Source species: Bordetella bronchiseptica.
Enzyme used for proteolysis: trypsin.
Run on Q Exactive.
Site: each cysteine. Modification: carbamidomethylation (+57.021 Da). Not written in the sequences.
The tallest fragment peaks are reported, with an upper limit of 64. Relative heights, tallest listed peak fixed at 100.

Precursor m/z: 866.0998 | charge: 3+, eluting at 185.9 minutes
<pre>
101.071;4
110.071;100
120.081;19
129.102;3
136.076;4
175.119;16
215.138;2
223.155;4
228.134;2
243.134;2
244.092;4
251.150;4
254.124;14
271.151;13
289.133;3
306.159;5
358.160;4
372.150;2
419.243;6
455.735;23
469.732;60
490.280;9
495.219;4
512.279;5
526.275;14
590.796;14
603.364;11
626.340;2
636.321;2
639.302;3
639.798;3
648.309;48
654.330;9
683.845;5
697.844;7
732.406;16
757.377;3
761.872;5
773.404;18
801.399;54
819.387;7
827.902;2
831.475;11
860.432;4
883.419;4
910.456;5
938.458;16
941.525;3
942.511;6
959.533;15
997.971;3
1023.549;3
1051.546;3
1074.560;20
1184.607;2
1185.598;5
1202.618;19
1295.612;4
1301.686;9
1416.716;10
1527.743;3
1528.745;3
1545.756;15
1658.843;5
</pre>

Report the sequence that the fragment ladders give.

The precursor ion at m/z 866.0998 carries charge 3+, so its neutral mass is 2595.278 Da.

Stepping through the y ions from the C-terminus, beginning from water plus a proton (19.018):
y1 175.119: +156.101 = R
y2 306.159: +131.040 = M
y3 419.243: +113.084 = L/I
y4 490.280: +71.037 = A
y5 603.364: +113.084 = L/I
y6 732.406: +129.042 = E
y7 831.475: +99.069 = V
y8 959.533: +128.058 = Q
y9 1074.560: +115.027 = D
y10 1202.618: +128.058 = Q
y11 1301.686: +99.068 = V
y12 1416.716: +115.030 = D
y13 1545.756: +129.040 = E
y14 1658.843: +113.087 = L/I
Gap between the last y ion and the whole peptide (MH+): 937.44 = residues not identified by this step

Reading from the N-terminal end, the b series starts at a proton (1.007):
b2 271.151: +270.144 = perhaps N + R (order unknown)
b 654.330: +383.179 = residues not identified by this step
b 801.399: +147.069 = F
b 938.458: +137.059 = H
b 1051.546: +113.088 = L/I
b 1295.612: +244.066 = perhaps D + E (order unknown)

The steps fix [gap 270.144][gap 383.179]FHLEDVQDQVELALMR, where a mass stands for residues that they leave open. Each L may be isoleucine.

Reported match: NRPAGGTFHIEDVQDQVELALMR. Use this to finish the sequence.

NR accounts for the 270.144 gap (calc. 270.144).
PAGGT accounts for the 383.179 gap (calc. 383.180).
The whole peptide comes to 2595.286 Da, against 2595.278 measured.

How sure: 99%
Explained peaks: 175.119: y1 | 306.159: y2 | 419.243: y3 | 490.280: y4 | 603.364: y5 | 732.406: y6 | 831.475: y7 | 959.533: y8 | 1074.560: y9 | 1202.618: y10 | 1301.686: y11 | 1416.716: y12 | 1545.756: y13 | 1658.843: y14 | 271.151: b2 | 654.330: b7 | 801.399: b8 | 938.458: b9 | 469.732: b9²⁺ | 1051.546: b10 | 526.275: b10²⁺ | 590.796: b11²⁺ | 1295.612: b12 | 648.309: b12²⁺ | 697.844: b13²⁺ | 761.872: b14²⁺ | 819.387: b15²⁺ | 883.419: b16²⁺ | 289.133: y2-NH3 | 941.525: y8-H2O | 942.511: y8-NH3 | 1184.607: y10-H2O | 1185.598: y10-NH3 | 1527.743: y13-H2O | 254.124: b2-NH3 | 636.321: b7-H2O | 639.302: b12-H2O²⁺ | 639.798: b12-NH3²⁺ | 626.340: a7 | 773.404: a8 | 1023.549: a10 | 860.432: prec-NH3³⁺ | 215.138: internal-IE-CO | 223.155: internal-HI-CO | 228.134: internal-VQ | 243.134: internal-IE | 244.092: internal-QD | 251.150: internal-HI | 358.160: internal-IED | 372.150: internal-QDQ | 495.219: internal-HIED | 101.071: Q immonium | 110.071: H immonium | 120.081: F immonium | 1528.745: y13-H2O+i